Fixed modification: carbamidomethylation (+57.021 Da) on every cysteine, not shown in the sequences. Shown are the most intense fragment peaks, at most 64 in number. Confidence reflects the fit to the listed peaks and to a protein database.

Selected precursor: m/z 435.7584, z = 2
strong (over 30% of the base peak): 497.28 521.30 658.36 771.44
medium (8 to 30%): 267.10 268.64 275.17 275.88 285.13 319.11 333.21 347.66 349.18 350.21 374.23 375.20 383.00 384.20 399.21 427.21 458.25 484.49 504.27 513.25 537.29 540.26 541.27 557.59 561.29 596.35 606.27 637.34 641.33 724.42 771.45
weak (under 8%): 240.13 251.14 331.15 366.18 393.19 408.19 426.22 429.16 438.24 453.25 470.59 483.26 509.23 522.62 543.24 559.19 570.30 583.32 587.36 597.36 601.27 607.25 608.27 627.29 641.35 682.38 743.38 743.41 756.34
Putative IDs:
#1 VIHFVQK, probability 99%
Chemical formula: C42H67N11O9 | Error: -11.6 ppm | Explained intensity: 35% | Bonds covered: 6 of 6 | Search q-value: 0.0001
Interpreted peaks: {"y2": 275.17, "b3": 350.21, "y3": 374.23, "int(FVQ)": 375.20, "b4": 497.28, "y4-NH3": 504.27, "y4": 521.30, "b5": 596.35, "y5-NH3": 641.35, "y5": 658.36, "b6": 724.42, "y6": 771.45}

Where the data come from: Protease for the digest: trypsin.